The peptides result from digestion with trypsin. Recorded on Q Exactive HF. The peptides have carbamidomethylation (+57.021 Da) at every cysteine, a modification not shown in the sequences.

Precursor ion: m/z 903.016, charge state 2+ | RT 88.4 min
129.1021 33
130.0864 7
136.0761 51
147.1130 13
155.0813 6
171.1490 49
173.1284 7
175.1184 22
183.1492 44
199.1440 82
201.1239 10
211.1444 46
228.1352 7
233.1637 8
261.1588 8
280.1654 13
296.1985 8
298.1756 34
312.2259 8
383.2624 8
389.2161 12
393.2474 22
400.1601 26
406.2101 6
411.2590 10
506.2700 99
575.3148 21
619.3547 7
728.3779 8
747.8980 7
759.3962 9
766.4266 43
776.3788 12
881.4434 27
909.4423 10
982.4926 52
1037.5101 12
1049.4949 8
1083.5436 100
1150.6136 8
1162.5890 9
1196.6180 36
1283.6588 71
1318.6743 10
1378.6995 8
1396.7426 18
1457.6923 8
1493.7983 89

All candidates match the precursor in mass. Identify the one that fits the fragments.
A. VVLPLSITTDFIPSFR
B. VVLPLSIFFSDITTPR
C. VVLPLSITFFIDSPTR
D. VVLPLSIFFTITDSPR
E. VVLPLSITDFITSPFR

Pick A, VVLPLSITTDFIPSFR. Number of matched b and y ions: 13 for A, 8 for B, 9 for C, 8 for D and 10 for E.

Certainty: high, 99%
Matched peaks:
a2 171.1490
int(LS-CO) 173.1284
y1 175.1184
int(LP-CO) 183.1492
b2 199.1440
int(LS) 201.1239
int(LP) 211.1444
int(FI-CO) 233.1637
int(FI) 261.1588
int(PLS-H2O) 280.1654
int(PLS) 298.1756
b3 312.2259
int(LPLS) 411.2590
y4 506.2700
y5 619.3547
y6 766.4266
y7 881.4434
y8 982.4926
y9 1083.5436
y10 1196.6180
y11 1283.6588
y12 1396.7426
y13 1493.7983